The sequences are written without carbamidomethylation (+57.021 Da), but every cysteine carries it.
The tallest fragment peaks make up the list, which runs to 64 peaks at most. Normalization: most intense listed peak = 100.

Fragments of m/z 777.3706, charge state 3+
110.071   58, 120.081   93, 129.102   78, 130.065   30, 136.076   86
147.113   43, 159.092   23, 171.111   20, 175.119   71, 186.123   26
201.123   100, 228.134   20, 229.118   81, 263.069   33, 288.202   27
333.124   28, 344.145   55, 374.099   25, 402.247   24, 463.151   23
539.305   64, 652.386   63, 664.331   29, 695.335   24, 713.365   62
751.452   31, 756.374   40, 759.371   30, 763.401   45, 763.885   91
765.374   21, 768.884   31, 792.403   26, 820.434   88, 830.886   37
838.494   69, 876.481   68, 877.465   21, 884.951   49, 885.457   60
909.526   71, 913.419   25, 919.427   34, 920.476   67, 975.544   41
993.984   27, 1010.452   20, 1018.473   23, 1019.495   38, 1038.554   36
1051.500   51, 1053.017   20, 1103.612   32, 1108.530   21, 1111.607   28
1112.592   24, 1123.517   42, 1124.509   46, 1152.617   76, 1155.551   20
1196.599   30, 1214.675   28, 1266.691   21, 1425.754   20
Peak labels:
ion	m/z
y1 +R	175.12
y2 +I	288.20
y3 +N	402.25
y4 +H	539.31
y5 +L	652.39
y6 +V	751.45
y7 +S	838.49
y8 +A	909.53
y9 +E	1038.55
y10 +N	1152.62
y12 +CL	1425.75
y12++	713.37
y13++ +T	763.89
y14++ +L	820.43
y15++ +E	884.95
y16++ +A	920.48
y17++ +M(+15.99)	993.98
y18++ +D	1051.50
b2 +VE	229.12
b3 +D	344.15
a2	201.12
internal LN	228.13
internal DM(+15.99)	263.07
internal EDM(+15.99)A	463.15
immonium H	110.07
y15++ 13C	885.46
Sequence: VEDM(+15.99)AELTCLNEASVLHNIR 90%
Monoisotopic mass: 2329.1042 Da
Precursor mass error: -6.1 ppm
Intensity explained: 52%
Cleavages seen: 17 of 19
Measured neutral mass: 2329.090 Da
Order not shown by the fragments: V1-E2, C9-L10
Probable co-eluting peptide: EGTYQVIVTVGEMK, 2+, precursor 777.40. Ions: y1 147.11, y6 664.33, y7 763.40, y8 876.48, y10 1103.61

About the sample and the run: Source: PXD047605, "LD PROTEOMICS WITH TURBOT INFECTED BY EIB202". The specimen is from Scophthalmus maximus. Sample conditions: material: liver lipid droplets; time: 48 hours post-injection; treatment: PBS injection (control). The enzyme used for digestion was trypsin. Instrument and fragmentation method: Q Exactive HF, HCD.